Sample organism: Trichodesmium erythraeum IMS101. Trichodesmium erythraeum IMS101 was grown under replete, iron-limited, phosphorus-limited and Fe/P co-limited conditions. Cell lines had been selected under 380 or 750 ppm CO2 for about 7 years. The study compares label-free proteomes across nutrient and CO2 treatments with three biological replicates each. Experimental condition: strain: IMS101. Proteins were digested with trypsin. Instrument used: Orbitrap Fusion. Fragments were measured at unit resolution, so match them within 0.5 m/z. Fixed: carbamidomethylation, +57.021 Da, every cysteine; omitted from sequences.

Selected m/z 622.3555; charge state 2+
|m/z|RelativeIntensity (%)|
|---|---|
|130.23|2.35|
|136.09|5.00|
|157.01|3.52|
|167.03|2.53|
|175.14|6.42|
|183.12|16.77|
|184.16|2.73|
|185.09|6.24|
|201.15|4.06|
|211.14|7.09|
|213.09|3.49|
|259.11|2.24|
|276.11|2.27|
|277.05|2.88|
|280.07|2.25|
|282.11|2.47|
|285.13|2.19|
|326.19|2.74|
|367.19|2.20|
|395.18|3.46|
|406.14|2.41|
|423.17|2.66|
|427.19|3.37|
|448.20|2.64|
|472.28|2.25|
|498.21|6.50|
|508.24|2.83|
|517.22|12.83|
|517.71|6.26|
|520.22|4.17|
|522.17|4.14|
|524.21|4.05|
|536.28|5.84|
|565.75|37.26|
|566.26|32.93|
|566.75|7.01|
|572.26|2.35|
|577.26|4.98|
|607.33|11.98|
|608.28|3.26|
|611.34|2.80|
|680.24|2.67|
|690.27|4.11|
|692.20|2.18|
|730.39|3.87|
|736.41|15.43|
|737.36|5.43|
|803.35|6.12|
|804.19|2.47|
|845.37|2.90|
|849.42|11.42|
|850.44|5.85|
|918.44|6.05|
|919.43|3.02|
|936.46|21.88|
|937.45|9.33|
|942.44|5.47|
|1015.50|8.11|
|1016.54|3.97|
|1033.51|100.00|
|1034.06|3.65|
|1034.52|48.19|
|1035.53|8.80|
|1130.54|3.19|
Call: LPPSIEAIFTR (prob. 0.99)
Explained intensity: 61%; Cleavages seen: 10 of 10; Species: Trichodesmium erythraeum; Measured neutral mass: 1242.696 Da; Residues the ladder does not order: none
Peak assignments:
175.14 y1
276.11 y2
423.17 y3
536.28 y4
607.33 y5
736.41 y6
849.42 y7
936.46 y8
1033.51 y9
517.22 y9^2
1130.54 y10
565.75 y10^2
211.14 b2
395.18 b4
508.24 b5
157.01 y1-18
259.11 y2-17
406.14 y3-17
918.44 y8-18
1015.50 y9-18
690.27 b7-18
803.35 b8-18
183.12 a2
280.07 a3
367.19 a4
608.28 y5 M+1
737.36 y6 M+1
804.19 b8-18 M+1
850.44 y7 M+1
937.45 y8 M+1